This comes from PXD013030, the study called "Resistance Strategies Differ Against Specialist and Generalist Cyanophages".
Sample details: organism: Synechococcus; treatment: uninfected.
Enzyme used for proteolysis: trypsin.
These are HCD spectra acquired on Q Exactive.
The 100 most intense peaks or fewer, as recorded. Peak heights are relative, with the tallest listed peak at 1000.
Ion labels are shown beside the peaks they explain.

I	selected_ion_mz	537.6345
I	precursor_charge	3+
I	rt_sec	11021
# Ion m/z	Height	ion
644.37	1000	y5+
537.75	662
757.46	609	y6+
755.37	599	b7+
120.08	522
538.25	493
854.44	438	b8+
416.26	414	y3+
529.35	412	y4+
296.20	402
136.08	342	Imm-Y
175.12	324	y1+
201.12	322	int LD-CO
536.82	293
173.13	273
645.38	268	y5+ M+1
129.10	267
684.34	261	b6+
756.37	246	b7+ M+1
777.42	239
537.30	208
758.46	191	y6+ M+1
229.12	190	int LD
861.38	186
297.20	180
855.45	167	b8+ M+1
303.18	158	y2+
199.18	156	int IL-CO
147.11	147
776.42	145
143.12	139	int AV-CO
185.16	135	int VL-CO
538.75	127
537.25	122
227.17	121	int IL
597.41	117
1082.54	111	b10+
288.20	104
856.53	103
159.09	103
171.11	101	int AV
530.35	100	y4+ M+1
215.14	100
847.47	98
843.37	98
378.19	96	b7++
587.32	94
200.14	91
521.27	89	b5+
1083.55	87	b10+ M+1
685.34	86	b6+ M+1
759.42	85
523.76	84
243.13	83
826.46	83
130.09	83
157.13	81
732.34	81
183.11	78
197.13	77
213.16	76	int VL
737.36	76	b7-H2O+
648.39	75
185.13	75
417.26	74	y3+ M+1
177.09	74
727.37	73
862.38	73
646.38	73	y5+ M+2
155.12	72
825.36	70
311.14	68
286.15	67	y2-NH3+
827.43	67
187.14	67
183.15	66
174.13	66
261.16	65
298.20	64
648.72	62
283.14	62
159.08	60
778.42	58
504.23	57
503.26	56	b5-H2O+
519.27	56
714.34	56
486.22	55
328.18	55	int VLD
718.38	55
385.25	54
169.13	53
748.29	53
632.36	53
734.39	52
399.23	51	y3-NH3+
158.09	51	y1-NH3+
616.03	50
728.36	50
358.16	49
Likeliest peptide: KYGATYAVLDILQR
Estimated confidence: 0.99
Modified residues: none
Molecular formula: C74H119N19O21
Error: -0.7 ppm
Share of listed intensity explained: 50%
Neutral mass: 1609.882 Da